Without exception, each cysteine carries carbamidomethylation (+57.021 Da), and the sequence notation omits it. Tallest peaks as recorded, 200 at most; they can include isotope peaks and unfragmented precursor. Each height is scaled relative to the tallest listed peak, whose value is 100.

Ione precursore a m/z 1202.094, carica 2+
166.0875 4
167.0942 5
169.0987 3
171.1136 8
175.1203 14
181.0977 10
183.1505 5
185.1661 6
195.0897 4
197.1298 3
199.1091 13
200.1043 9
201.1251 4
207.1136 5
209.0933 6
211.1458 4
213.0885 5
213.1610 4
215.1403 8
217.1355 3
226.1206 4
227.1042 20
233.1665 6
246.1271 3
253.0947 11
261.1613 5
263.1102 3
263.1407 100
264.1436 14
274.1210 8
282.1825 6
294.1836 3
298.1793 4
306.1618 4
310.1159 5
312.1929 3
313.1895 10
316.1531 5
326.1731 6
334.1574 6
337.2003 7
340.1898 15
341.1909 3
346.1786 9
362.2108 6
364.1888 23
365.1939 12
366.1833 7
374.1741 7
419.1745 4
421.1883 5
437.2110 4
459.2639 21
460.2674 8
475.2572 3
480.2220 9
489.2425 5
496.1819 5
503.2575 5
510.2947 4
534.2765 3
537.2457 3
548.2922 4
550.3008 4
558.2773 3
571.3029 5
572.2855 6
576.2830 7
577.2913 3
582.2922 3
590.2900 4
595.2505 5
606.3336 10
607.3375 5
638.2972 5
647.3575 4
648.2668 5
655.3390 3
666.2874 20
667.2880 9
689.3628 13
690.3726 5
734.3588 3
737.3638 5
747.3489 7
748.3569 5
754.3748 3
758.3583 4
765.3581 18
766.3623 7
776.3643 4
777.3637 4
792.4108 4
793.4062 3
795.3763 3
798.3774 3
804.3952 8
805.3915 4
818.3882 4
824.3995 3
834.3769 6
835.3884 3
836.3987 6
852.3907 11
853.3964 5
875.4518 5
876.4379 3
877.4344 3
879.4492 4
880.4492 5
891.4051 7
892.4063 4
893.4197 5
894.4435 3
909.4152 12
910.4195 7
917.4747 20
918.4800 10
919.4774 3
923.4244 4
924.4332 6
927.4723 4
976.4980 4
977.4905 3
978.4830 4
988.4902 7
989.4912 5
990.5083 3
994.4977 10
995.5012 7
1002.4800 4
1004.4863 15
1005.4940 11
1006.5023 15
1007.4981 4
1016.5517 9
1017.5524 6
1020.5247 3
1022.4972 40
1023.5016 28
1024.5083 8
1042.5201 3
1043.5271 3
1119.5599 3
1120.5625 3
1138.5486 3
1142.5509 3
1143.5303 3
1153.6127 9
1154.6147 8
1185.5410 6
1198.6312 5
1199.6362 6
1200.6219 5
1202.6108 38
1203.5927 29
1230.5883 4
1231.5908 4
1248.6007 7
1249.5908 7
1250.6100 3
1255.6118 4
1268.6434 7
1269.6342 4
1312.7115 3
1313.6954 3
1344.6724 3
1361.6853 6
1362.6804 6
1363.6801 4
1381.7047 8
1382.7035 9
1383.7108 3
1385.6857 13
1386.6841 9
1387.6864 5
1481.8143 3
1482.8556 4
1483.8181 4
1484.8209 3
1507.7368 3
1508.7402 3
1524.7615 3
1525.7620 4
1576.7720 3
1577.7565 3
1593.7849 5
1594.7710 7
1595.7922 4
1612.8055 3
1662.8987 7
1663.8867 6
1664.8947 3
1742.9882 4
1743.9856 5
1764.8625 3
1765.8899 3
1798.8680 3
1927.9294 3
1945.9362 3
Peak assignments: none made
Candidate sequences: no peptide assigned

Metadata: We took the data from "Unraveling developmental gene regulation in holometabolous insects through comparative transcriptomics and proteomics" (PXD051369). The material is from Bombyx mori. Protein cleavage by trypsin. Precursors were fragmented using HCD; instrument: Orbitrap Exploris 480.